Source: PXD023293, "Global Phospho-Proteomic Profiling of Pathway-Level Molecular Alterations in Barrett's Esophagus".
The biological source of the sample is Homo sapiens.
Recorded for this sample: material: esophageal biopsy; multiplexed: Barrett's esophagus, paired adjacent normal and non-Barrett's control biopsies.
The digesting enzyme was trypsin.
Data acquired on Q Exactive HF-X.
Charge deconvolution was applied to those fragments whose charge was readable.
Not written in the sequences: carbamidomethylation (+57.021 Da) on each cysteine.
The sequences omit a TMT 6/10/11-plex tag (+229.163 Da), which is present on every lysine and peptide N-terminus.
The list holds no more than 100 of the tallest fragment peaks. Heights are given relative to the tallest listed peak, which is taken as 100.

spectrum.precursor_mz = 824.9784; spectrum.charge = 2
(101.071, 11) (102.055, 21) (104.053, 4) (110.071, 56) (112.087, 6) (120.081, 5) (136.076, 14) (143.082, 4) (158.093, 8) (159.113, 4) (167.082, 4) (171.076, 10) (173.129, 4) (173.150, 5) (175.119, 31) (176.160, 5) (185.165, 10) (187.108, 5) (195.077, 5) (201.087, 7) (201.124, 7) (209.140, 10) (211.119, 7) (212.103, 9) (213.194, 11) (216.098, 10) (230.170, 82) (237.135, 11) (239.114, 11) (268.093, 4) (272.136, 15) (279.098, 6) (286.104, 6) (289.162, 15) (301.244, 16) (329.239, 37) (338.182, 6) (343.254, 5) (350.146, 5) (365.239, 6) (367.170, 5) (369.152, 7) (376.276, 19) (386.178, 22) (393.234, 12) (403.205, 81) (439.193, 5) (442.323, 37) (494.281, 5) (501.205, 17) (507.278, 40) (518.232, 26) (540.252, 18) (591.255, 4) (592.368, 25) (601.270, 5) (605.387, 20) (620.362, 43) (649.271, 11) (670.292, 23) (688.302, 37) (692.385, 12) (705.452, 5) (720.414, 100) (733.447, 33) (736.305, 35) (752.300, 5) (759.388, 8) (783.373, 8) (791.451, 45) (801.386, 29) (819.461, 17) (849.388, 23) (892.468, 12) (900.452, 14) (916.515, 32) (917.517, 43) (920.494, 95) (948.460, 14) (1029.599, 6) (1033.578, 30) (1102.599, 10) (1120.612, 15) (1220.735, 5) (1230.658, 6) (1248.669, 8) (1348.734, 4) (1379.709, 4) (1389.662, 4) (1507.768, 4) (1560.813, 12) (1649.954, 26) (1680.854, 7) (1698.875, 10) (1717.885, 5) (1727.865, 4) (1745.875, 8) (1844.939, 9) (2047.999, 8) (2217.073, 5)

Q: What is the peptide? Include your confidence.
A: {"YNILPPTNMK": 0.99}

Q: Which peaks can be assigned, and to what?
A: 376.276 -> y1, 819.461 -> y5, 916.515 -> y6, 1029.599 -> y7, 393.234 -> b1, 507.278 -> b2, 620.362 -> b3, 733.447 -> b4, 365.239 -> a1, 592.368 -> a3, 705.452 -> a4, 104.053 -> imm. M, 136.076 -> imm. Y, 230.170 -> cleaved tag